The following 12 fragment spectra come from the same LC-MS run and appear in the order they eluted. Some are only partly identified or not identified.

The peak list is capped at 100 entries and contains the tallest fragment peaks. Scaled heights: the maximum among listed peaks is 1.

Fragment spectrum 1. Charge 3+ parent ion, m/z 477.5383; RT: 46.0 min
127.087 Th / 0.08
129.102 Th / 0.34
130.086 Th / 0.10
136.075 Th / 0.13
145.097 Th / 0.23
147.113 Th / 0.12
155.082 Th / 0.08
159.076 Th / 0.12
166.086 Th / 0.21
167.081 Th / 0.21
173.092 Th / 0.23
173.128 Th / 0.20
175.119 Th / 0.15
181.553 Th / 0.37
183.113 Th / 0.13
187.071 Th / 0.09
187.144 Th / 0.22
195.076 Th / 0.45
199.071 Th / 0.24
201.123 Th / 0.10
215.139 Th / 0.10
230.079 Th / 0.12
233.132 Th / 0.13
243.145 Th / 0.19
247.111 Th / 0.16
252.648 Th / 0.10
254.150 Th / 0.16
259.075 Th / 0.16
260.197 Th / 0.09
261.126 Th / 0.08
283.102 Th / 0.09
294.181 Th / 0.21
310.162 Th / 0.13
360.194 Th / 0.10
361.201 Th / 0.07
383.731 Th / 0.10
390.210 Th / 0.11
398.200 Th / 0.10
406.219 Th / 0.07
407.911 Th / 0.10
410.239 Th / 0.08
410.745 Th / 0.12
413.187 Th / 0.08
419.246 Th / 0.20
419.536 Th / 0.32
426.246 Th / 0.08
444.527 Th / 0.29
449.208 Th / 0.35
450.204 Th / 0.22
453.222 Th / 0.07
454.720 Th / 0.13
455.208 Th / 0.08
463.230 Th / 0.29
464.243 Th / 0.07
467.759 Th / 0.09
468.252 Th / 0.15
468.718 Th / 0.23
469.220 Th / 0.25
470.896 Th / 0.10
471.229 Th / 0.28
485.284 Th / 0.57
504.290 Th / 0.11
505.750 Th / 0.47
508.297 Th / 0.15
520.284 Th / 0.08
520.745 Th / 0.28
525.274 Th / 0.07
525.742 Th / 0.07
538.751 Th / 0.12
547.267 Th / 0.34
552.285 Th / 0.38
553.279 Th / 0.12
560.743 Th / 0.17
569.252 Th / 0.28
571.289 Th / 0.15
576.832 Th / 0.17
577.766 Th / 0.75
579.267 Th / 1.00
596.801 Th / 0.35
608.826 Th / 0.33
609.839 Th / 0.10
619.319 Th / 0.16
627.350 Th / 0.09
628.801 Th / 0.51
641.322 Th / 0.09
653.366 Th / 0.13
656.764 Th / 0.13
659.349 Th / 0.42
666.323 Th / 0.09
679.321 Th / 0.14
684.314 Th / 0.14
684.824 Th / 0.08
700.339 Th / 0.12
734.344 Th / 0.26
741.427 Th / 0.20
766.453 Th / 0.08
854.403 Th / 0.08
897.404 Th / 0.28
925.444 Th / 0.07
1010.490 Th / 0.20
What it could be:
1. EM[+15.9949]NDAAMVYTNR (0.30)
Fragment assignments:
577.766	y10++
463.230	y8++
520.745	y9++
569.252	y10-NH3++
259.075	b2-H2O
175.119	y1
136.075	immonium Y
454.720	y8-NH3++
553.279	y4
390.210	y3
854.403	y7
925.444	y8

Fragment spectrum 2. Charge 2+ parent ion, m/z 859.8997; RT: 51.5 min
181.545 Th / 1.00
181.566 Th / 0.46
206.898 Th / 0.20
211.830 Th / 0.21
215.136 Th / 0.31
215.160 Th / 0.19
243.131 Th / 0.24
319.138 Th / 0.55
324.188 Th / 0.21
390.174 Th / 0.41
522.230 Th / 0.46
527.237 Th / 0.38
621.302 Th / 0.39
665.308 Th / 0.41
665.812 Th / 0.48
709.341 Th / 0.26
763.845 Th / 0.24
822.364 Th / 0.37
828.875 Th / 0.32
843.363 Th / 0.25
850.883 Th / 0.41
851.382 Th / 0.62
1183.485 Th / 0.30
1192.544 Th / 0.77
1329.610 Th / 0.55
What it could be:
1. [+57.0215]-FNAHGDANTIVC[+57.0215]NTK (0.40)
Fragment assignments:
1192.544	y11
851.382	parent-NH3++
319.138	b2
1329.610	y12
665.812	y12++ M+1
522.230	y4
665.308	y12++
850.883	parent-H2O++
390.174	b3
621.302	y5
527.237	b4
215.136	int TI

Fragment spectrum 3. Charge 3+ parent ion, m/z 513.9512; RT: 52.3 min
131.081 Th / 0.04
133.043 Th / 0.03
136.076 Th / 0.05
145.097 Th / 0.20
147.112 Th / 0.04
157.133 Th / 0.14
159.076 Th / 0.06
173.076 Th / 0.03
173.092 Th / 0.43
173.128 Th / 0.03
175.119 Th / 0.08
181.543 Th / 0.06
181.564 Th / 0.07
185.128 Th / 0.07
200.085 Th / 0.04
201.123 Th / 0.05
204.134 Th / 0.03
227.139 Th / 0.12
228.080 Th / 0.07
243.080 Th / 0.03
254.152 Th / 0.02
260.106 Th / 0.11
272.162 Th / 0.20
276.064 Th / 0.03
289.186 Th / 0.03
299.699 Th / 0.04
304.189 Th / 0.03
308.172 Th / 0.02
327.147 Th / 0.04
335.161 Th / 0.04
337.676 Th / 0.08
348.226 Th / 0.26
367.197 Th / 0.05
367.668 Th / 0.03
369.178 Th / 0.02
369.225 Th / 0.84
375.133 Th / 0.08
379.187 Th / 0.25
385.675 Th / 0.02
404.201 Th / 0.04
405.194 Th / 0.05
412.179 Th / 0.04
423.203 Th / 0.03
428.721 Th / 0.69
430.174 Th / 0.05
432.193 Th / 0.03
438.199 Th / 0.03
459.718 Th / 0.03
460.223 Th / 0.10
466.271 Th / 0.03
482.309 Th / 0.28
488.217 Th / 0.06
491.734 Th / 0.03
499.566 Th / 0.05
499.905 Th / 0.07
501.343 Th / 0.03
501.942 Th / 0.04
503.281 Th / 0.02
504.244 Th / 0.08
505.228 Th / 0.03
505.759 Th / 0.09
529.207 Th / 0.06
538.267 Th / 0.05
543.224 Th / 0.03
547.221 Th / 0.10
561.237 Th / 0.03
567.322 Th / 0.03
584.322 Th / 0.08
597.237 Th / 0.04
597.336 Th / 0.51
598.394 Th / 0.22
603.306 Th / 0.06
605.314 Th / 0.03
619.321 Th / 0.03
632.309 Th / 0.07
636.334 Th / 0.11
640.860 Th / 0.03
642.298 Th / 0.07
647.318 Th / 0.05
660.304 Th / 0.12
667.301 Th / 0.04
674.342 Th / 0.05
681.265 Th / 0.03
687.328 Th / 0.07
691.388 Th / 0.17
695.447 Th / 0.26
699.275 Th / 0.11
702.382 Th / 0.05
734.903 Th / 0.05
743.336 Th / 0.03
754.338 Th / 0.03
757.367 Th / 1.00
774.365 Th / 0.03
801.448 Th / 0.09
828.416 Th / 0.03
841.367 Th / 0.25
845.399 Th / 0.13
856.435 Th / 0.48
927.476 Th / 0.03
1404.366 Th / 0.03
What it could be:
1. ASTLKDNDPPIAVAK (0.90)
Modified residues: none
Source protein: Protein disulfide-isomerase A4 (Pdia4, P08003)
Cleavage: one end was not made by the enzyme
Fragment assignments:
695.447	y7
348.226	y7++
598.394	y6
691.388	y13++
845.399	b8
584.322	y11++
603.306	b12-H2O++
159.076	b2
734.903	y14++
201.123	y2-NH3
299.699	y6++
147.112	y1
131.081	a2
501.343	y5
640.860	y12++
423.203	b8++

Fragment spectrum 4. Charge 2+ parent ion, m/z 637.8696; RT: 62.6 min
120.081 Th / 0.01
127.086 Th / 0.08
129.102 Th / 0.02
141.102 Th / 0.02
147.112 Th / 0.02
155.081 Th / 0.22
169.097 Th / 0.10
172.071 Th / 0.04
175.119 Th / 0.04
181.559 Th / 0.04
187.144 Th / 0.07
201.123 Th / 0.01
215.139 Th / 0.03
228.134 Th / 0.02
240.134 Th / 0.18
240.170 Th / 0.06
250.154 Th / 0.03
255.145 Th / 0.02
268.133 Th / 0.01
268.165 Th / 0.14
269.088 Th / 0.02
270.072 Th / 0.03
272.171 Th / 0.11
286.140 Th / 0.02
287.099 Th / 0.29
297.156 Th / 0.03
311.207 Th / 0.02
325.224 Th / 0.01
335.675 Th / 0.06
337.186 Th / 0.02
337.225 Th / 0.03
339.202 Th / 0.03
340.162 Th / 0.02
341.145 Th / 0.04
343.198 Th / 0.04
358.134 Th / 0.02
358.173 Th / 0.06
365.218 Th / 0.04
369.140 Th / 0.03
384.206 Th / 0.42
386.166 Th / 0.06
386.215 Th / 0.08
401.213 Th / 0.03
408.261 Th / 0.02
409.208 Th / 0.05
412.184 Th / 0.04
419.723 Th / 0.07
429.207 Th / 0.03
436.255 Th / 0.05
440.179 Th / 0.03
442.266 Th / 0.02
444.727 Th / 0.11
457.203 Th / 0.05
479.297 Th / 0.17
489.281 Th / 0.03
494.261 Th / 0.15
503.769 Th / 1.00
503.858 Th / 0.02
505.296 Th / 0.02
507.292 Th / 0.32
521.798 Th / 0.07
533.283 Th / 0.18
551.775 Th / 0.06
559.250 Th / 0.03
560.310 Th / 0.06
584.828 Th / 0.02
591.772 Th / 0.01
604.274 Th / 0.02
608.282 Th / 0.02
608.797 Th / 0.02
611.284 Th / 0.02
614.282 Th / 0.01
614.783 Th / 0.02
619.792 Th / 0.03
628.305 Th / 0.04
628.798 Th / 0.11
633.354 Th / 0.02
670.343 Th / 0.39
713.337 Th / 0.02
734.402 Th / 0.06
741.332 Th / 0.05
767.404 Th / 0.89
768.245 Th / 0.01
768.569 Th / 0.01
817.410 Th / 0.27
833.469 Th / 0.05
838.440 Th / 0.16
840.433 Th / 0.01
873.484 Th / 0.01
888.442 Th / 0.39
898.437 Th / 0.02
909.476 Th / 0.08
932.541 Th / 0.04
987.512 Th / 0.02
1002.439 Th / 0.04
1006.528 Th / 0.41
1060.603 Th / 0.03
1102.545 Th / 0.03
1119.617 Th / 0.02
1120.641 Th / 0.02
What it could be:
1. TIQVVTQGTSLK (0.70)
Fragment assignments:
521.798	y10-H2O++
187.144	a2
734.402	y7
833.469	y8
932.541	y9
343.198	b3
1060.603	y10
215.139	b2
505.296	y5
129.102	y1-H2O
633.354	y6
147.112	y1
442.266	b4

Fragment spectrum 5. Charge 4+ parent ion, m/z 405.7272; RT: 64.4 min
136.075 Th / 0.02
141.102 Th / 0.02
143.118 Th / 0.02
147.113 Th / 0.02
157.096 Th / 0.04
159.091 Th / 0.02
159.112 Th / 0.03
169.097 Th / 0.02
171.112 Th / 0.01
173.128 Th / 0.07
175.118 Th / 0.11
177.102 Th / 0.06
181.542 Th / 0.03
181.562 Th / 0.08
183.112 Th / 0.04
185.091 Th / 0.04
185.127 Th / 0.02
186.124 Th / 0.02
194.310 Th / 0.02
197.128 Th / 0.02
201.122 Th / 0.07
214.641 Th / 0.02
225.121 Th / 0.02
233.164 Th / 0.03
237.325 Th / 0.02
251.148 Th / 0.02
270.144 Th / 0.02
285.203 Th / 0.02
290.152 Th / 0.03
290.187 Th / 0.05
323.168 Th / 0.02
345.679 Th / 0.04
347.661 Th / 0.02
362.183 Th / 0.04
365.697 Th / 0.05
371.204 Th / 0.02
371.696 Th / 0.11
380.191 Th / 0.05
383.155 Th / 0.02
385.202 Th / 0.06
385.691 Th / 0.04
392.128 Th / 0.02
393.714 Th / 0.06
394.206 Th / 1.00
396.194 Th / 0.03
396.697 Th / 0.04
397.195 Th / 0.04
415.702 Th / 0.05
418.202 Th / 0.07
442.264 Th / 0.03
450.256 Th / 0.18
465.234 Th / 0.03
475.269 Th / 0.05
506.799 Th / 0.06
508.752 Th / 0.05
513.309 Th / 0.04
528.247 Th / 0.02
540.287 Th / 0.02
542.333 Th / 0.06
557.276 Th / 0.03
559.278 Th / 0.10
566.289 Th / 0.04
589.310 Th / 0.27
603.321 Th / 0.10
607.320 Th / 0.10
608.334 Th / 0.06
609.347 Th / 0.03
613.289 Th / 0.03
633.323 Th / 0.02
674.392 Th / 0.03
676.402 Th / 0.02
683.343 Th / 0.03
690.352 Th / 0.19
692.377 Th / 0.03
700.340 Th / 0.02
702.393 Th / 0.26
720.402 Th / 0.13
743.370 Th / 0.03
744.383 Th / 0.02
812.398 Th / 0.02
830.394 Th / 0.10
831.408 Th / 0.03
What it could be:
1. ELHINLIPSK[+57.0215]QDR (0.75)
Fragment assignments:
394.206	y6++
589.310	b5-H2O
702.393	b6-H2O
690.352	y5
720.402	b6
175.118	y1
603.321	y4
607.320	b5
418.202	y3
385.202	y6-H2O++
475.269	b4-H2O
380.191	b3
345.679	y5++
362.183	b3-H2O
385.691	y6-NH3++
157.096	int PS-CO
185.091	int PS
613.289	int PSK[+57.0215]QD
251.148	int LH
225.121	b2-H2O

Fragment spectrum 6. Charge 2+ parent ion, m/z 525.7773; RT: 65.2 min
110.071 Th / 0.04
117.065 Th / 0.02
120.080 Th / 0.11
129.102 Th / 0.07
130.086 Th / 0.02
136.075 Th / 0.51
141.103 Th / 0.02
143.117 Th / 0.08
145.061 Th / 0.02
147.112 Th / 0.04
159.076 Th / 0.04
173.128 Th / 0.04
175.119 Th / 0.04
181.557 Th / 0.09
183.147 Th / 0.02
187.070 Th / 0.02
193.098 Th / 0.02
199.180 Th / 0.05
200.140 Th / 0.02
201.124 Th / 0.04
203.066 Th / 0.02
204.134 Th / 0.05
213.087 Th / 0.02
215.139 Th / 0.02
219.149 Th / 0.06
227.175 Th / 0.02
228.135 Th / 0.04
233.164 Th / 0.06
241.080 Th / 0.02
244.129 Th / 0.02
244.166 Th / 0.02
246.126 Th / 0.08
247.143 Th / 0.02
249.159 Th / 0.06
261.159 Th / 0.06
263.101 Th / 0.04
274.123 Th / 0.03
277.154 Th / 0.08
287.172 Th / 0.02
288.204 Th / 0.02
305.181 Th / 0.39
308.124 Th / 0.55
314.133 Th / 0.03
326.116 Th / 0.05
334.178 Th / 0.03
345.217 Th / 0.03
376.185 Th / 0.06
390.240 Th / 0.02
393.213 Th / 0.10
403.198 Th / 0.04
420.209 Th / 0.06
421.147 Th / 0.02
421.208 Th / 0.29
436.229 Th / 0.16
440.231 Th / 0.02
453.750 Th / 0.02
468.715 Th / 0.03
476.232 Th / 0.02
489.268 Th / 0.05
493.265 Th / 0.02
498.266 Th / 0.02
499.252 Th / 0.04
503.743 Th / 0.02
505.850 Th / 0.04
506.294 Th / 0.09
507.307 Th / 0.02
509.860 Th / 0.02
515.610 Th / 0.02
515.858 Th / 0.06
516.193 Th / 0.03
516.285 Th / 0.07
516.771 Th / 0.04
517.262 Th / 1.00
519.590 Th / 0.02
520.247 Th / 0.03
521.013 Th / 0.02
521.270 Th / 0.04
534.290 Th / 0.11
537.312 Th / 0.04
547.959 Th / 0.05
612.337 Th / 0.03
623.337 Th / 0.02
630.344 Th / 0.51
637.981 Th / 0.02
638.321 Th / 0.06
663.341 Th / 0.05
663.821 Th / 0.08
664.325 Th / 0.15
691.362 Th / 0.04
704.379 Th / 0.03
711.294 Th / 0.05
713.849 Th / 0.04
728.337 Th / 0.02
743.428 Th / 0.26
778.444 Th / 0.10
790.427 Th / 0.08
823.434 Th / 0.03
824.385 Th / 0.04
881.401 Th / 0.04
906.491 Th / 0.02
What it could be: none found

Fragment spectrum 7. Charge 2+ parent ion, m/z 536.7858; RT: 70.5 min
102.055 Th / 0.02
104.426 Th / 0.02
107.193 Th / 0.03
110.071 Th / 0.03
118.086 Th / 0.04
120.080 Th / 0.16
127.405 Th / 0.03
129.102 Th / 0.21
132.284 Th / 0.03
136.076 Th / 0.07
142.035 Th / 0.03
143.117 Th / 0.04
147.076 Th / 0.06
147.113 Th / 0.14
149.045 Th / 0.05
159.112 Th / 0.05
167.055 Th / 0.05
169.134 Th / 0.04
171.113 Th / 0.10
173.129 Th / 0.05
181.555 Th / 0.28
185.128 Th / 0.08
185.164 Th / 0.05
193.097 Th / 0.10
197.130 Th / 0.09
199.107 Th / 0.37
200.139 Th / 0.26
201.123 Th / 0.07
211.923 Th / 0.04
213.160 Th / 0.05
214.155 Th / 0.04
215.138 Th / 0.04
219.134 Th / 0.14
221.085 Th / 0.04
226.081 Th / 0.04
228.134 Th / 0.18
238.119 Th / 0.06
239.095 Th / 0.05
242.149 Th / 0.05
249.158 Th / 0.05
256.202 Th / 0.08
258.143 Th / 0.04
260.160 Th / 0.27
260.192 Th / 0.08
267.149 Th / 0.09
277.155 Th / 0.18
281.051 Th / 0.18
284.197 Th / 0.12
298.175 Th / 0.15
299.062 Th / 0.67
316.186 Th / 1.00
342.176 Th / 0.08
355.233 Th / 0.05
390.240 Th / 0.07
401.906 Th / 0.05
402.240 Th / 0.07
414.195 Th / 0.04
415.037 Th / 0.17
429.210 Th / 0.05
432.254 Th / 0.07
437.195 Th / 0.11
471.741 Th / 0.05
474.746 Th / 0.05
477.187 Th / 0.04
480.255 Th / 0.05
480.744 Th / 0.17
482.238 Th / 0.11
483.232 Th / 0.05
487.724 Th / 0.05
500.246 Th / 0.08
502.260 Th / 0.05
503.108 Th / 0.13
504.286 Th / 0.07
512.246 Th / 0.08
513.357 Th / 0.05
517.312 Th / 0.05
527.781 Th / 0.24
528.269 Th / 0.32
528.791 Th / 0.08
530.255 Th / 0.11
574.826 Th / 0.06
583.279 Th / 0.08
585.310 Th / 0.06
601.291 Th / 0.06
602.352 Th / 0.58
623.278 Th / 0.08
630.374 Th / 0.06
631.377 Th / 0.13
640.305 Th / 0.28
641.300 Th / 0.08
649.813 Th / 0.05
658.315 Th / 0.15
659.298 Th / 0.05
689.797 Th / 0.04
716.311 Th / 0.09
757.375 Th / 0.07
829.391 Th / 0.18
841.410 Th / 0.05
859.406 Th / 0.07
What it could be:
1. [+57.0215]-AVNSATGVPTV (0.70)
Fragment assignments:
316.186	y3
528.269	parent-NH3++
640.305	b7-H2O
200.139	a2
527.781	parent-H2O++
228.134	b2
298.175	y3-H2O
658.315	b7
219.134	y2
482.238	b5-H2O
583.279	b6-H2O
500.246	b5
342.176	b3
757.375	b8
201.123	y2-H2O
601.291	b6
429.210	b4
118.086	y1
258.143	int TGV

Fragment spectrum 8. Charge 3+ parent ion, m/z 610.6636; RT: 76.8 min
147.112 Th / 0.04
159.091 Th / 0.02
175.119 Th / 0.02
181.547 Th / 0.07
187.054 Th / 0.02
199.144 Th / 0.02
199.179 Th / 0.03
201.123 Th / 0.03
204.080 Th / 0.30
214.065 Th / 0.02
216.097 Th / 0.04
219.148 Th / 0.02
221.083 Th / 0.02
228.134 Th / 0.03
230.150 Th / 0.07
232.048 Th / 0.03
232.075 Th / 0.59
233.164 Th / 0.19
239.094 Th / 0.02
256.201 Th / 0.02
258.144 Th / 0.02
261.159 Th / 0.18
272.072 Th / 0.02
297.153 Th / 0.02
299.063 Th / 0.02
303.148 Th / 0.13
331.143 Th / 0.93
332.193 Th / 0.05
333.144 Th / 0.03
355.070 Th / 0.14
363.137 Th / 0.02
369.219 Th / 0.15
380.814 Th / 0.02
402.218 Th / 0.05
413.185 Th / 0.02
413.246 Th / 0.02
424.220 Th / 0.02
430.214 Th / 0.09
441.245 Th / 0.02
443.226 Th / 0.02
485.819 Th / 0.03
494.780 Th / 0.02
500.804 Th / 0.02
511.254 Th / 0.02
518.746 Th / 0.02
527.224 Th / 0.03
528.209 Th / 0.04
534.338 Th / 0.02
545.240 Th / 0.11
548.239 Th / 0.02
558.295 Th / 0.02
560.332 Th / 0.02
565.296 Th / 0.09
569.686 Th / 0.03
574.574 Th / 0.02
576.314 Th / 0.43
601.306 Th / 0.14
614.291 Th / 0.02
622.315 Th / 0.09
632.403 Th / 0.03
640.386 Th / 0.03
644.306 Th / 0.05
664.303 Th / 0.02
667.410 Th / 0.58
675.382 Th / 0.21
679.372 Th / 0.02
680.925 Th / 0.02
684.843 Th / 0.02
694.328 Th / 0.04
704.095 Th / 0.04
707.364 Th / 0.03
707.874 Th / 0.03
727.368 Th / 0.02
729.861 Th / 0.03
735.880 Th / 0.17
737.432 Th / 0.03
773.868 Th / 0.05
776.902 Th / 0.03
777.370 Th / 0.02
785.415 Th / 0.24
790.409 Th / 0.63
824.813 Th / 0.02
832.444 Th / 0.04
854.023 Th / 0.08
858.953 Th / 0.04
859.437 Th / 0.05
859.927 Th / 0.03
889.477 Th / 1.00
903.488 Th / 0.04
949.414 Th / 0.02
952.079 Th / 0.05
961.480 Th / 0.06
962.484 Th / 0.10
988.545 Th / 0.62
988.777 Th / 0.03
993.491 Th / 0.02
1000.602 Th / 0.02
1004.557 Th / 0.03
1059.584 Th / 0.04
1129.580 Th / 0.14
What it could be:
1. IFVGGLNPEATEEK[+57.0215]IR (0.20)
2. IFVGGLNPEATE[+57.0215]EKIR (0.10)
3. IFVGGLNPEATEE[+57.0215]KIR (0.10)
Fragment assignments (best match):
785.415	y14++
233.164	a2
261.159	b2
735.880	y13++
1129.580	y9
565.296	y9++
622.315	y10++
858.953	y15++
832.444	y6
903.488	y7
776.902	y14-NH3++
707.364	y12++
175.119	y1
727.368	y13-NH3++

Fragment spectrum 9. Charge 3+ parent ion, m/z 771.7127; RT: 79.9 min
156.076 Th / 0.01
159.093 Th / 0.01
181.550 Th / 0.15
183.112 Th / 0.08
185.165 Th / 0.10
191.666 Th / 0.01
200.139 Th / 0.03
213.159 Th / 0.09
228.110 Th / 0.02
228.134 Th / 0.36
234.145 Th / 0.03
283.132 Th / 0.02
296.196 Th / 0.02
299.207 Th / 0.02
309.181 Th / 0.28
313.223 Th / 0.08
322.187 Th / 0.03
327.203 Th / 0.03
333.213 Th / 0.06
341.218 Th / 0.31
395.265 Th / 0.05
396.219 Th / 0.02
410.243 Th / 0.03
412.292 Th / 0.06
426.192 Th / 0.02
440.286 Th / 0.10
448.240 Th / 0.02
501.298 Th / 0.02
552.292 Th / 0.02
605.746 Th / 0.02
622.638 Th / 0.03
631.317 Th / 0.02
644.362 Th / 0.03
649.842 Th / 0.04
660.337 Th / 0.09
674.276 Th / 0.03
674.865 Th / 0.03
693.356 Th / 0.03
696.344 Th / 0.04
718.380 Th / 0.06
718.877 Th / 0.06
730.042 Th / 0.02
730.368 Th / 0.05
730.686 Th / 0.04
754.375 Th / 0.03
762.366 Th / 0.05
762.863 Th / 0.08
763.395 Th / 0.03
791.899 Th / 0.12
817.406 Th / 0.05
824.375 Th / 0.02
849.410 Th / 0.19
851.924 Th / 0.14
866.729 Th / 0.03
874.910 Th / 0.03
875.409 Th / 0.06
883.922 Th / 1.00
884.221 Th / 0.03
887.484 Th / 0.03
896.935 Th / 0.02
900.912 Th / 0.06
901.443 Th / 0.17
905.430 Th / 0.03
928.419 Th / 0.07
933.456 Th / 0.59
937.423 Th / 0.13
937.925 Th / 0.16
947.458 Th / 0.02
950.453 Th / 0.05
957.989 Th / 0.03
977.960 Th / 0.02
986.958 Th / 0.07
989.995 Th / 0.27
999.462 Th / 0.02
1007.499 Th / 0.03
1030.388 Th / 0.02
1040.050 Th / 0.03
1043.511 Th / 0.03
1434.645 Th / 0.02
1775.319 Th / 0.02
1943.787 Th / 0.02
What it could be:
1. GAVLVC[+57.0215]DM[+31.9898]SSNFLSRPVDVSK (0.90)
Modified residues: carbamidomethylation on C6 and dioxidation on M8
Source protein: Phosphoserine aminotransferase (Psat1, Q99K85)
Fragment assignments:
933.456	b17++
228.134	b3
341.218	b4
937.925	y16++ M+1
937.423	y16++
440.286	b5
185.165	int VL-CO
213.159	int VL
313.223	a4
928.419	y16-H2O++
986.958	y17++
333.213	y3
412.292	a5
875.409	b16-H2O++ M+1
718.877	y13++ M+1
718.380	y13++
200.139	a3
674.865	y12++
874.910	b16-H2O++
644.362	y6
234.145	y2
977.960	y17-H2O++
448.240	y4

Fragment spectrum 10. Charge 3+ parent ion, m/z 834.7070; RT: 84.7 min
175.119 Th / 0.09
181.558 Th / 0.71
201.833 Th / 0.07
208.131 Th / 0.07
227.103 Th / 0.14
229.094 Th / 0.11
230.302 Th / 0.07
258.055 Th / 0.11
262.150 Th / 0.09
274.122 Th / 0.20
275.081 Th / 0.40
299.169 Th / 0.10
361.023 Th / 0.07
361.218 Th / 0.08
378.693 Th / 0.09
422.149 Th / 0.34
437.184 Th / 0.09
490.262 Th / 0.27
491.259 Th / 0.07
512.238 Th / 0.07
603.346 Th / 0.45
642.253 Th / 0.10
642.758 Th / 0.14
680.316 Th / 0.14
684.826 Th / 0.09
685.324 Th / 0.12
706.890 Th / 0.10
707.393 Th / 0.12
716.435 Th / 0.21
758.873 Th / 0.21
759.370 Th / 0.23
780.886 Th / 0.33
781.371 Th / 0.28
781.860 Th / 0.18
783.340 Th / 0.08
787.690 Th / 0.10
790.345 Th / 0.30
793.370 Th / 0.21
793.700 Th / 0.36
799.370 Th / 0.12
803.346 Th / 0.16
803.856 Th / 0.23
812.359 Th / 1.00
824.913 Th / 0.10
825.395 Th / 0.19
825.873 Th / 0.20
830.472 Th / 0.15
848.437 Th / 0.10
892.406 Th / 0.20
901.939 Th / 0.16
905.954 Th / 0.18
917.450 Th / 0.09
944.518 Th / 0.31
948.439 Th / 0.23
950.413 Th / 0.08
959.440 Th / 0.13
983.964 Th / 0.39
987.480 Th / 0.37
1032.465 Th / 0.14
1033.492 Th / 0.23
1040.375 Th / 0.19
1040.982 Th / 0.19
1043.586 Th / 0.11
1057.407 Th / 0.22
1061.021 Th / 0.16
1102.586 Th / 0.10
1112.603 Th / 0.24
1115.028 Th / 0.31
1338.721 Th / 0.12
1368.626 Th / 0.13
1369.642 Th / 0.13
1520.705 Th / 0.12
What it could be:
1. C[+57.0215]NFYDNKDP[+15.9949]EC[+57.0215]VNNLLEVSR (0.70)
Fragment assignments:
603.346	y5
275.081	b2
422.149	b3
944.518	y8
490.262	y4
1057.407	b8
716.435	y6
1040.982	y17++
1040.375	b8-NH3
901.939	y15++
830.472	y7
1032.465	y17-NH3++
258.055	b2-NH3
1043.586	y9
262.150	y2
175.119	y1
361.218	y3

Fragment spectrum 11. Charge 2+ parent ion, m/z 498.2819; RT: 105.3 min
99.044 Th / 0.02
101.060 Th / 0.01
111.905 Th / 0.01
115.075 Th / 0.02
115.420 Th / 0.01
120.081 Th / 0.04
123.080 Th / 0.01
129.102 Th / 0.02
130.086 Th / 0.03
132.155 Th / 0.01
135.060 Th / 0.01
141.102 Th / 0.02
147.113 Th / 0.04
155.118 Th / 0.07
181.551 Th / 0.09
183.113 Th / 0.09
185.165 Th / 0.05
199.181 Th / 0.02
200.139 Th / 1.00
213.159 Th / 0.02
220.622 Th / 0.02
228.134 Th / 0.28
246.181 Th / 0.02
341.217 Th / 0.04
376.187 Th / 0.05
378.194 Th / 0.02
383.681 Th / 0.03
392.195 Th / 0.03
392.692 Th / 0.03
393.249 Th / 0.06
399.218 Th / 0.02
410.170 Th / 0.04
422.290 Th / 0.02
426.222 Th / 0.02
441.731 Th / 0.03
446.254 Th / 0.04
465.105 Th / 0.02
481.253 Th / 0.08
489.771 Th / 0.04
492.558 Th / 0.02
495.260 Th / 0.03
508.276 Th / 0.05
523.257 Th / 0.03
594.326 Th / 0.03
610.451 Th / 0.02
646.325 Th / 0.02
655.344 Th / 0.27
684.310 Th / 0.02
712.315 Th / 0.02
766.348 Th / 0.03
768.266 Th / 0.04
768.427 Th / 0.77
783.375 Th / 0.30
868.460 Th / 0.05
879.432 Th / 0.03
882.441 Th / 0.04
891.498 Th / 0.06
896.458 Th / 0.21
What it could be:
1. NILFDFVK (0.99)
Modified residues: none
Source protein: Eukaryotic translation initiation factor 5 (Eif5, P59325)
Cleavage: one end was not made by the enzyme
Fragment assignments:
200.139	a2
768.427	y6
228.134	b2
655.344	y5
393.249	y3
376.187	int LFD
508.276	y4
120.081	immonium F
341.217	b3
410.170	int FDF
147.113	y1
489.771	parent-NH3++
523.257	int LFDF
130.086	y1-NH3
246.181	y2
129.102	y1-H2O

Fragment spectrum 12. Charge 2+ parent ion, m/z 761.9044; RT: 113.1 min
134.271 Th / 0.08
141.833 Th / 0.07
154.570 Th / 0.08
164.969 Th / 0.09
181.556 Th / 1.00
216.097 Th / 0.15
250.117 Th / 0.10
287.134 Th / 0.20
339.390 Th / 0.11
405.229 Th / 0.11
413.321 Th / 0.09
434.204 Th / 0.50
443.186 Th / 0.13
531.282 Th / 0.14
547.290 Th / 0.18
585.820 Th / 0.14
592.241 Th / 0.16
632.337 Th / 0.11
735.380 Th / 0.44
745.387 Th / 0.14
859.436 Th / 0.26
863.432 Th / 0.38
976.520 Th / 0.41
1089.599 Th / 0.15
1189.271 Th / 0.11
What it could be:
1. [+57.0215]-TGAFLLQGFIQDR (0.70)
Fragment assignments:
434.204	b4
735.380	y6
976.520	y8
863.432	y7
287.134	b3
547.290	b5
1089.599	y9
216.097	b2
531.282	y4

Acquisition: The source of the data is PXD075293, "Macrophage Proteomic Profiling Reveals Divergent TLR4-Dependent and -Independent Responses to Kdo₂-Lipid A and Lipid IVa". The biological source of the sample is Mus musculus. Immortalized mouse bone-marrow-derived macrophages were stimulated with hexa-acylated Kdo2-lipid A or tetra-acylated lipid IVa extracellularly, by transfection, or by Pam3CSK4 priming followed by transfection (non-canonical inflammasome stimulation), and profiled by label-free proteomics. These runs are a pilot comparing acyloxyacyl hydrolase (AOAH) knockout and wild-type macrophages under double stimulation with Kdo2-lipid A. Sample conditions: strain: immortalized bone-marrow-derived macrophages (iBMDM); material: cells; genotype: wild type; treatment: Pam3CSK4 priming then transfected Kdo2-lipid A (double stimulation); time: 6 h priming then 24 h transfection. The protease used was trypsin. How were the spectra acquired? On LTQ Orbitrap Elite, using HCD.